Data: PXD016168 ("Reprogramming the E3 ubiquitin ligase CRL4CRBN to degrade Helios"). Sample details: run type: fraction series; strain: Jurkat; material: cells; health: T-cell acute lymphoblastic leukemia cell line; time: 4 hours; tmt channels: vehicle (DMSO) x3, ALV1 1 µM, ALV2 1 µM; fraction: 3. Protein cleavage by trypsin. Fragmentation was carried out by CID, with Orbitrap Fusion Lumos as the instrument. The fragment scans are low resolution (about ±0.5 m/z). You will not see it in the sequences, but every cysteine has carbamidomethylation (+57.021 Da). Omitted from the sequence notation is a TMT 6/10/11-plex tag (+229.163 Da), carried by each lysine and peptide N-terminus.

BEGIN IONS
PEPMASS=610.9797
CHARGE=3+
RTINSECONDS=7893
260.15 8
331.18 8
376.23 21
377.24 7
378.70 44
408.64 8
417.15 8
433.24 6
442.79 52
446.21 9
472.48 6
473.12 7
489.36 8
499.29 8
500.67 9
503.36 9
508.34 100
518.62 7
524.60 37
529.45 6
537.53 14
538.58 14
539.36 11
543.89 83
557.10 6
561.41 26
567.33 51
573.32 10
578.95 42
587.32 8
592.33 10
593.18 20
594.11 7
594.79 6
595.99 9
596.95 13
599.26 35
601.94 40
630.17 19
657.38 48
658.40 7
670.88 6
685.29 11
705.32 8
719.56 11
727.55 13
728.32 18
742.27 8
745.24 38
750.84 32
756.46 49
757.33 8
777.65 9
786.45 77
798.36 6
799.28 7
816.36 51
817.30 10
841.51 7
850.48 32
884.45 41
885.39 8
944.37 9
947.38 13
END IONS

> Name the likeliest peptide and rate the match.
ENALVQMADGNQAQL (0.99)

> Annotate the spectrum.
ion	m/z
y2	260.15
y5	573.32
y7	745.24
y8	816.36
y9	947.38
b2	473.12
b4	657.38
b5	756.46
b6	884.45
b7++	508.34
b8++	543.89
b12++	750.84
b13++	786.45
b14++	850.48
y8-H2O	798.36
y8-NH3	799.28
b7-H2O++	499.29
b9-H2O++	592.33
b14-H2O++	841.51
y6 or b10++	630.17
b4 isotope	658.40
b5 isotope	757.33
y8 isotope	817.30
b6 isotope	885.39

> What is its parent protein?
Polypyrimidine tract-binding protein 1 (PTBP1, P26599), residues 401 to 415.

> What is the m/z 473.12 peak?
Assignment for m/z 473.12: b2, i.e. the first 2 residues (EN), charge 1+.

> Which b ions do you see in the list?
b2, b4, b5, b6, b7, b8, b12, b13 and b14.

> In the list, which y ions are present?
y2, y5, y7, y8 and y9.